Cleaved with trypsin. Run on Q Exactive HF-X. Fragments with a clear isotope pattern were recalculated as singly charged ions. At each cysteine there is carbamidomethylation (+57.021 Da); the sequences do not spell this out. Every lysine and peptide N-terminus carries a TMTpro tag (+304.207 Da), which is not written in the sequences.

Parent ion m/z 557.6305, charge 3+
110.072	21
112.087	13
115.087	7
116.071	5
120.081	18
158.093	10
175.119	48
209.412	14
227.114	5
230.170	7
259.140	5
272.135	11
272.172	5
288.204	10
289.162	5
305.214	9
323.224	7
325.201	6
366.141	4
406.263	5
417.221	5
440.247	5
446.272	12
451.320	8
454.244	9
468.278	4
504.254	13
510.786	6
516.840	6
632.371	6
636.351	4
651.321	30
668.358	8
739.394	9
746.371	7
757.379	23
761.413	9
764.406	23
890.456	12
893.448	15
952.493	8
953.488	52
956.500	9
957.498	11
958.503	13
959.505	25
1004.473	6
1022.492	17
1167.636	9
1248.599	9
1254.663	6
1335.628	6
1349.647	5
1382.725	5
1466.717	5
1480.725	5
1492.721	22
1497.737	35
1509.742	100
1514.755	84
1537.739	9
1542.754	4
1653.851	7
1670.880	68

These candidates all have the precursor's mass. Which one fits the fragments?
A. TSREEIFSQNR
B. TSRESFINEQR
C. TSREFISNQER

TSREEIFSQNR, candidate A.

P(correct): 99%
Labelled peaks: 112.087 = immonium R-NH3, 120.081 = immonium F, 158.093 = y(1)-NH3, 175.119 = y(1), 272.135 = y(2)-NH3, 289.162 = y(2), 305.214 = cleaved tag, 325.201 = b(3)++, 406.263 = b(1), 417.221 = y(3), 454.244 = b(5)++, 504.254 = y(4), 510.786 = b(6)++, 632.371 = b(3)-NH3, 651.321 = y(5), 761.413 = b(4)-NH3, 764.406 = y(6), 890.456 = b(5)-NH3, 893.448 = y(7), 1004.473 = y(8)-H2O, 1022.492 = y(8), 1167.636 = b(7), 1248.599 = y(10)-NH3, 1254.663 = b(8), 1382.725 = b(9), 1670.880 = p